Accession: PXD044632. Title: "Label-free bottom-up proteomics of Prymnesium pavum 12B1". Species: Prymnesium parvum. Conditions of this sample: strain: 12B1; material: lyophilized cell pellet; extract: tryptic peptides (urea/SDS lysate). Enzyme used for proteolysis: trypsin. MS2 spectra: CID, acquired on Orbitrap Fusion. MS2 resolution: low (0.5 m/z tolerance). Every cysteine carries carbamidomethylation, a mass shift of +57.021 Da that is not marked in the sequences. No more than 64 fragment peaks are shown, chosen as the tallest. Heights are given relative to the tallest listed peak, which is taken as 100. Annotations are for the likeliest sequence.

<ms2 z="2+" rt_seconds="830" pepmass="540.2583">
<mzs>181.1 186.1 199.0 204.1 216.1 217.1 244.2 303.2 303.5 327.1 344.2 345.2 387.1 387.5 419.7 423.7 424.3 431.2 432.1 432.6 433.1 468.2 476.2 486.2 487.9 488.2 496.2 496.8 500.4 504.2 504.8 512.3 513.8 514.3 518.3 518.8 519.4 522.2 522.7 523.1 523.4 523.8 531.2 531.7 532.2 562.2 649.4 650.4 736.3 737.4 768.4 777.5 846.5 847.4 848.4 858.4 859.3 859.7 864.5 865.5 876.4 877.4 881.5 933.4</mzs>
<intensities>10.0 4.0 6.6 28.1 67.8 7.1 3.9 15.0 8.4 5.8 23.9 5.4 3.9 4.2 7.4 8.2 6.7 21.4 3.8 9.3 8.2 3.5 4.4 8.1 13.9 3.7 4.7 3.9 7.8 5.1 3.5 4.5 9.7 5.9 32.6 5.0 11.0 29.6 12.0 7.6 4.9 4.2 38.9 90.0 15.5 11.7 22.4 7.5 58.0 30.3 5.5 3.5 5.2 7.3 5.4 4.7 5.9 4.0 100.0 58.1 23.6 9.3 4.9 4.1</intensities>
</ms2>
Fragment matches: 186.1 = y2-H2O | 199.0 = b2-NH3 | 204.1 = y2 | 216.1 = b2 | 303.2 = y3 | 327.1 = b3-NH3 | 344.2 = b3 | 423.7 = y8-H2O++ | 431.2 = b4 or y4 | 433.1 = y8++ | 487.9 = y9-H2O++ | 496.8 = y9++ | 500.4 = y5-H2O | 518.3 = y5 | 531.7 = prec-H2O++ | 562.2 = b5 | 649.4 = y6 | 650.4 = y6 iso1 | 736.3 = y7 | 737.4 = y7 iso1 | 846.5 = y8-H2O | 847.4 = y8-NH3 | 858.4 = b8-H2O | 859.3 = b8-NH3 | 864.5 = y8 | 865.5 = y8 iso1 | 876.4 = b8 | 877.4 = b8 iso1 | 933.4 = b9
Suggested sequence: SQQSMSQVGK, 0.99
Modified residues: none; Theoretical neutral mass: 1078.5077 Da; Explained intensity: 71%; Protein match: pyruvate carboxylase (AB1Y20_022075, A0AB34JG84); Position in protein: 534-543; Species: Prymnesium parvum